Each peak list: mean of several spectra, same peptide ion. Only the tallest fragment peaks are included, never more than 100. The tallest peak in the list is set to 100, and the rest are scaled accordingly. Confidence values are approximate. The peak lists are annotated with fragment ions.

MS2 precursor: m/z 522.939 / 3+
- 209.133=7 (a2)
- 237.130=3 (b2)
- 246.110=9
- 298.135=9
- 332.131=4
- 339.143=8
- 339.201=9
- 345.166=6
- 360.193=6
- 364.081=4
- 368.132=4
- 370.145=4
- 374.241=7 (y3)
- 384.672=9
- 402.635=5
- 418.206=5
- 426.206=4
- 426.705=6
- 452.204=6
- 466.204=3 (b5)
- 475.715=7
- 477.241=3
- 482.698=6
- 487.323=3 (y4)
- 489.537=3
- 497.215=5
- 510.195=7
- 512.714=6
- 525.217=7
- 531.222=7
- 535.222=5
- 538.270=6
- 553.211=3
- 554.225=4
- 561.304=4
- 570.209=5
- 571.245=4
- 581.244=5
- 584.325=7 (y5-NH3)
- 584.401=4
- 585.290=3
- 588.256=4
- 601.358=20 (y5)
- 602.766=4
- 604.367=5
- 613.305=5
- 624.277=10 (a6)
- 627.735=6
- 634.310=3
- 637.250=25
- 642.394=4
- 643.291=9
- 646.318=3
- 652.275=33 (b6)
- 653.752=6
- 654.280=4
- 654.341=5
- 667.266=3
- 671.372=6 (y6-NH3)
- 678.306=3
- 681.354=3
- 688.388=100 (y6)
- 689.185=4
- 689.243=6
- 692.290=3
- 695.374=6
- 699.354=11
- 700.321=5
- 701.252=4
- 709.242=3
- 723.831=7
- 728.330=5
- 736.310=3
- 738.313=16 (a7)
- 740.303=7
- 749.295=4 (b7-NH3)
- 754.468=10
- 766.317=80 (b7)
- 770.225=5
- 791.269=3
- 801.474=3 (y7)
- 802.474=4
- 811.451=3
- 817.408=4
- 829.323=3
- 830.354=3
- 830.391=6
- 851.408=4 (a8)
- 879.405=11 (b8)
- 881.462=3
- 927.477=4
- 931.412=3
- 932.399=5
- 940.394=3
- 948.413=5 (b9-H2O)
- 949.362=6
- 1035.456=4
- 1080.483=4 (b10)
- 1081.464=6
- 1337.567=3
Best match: VHDGGWNISNILNK
Probability correct: 99%
Mods: none; Matched intensity: 43%; Cleavages seen: 8 of 13; Residues the ladder does not order: V1-H2, D3-G5, L12-K14

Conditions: Sample species: Zea mays. Fragmentation was done with CID.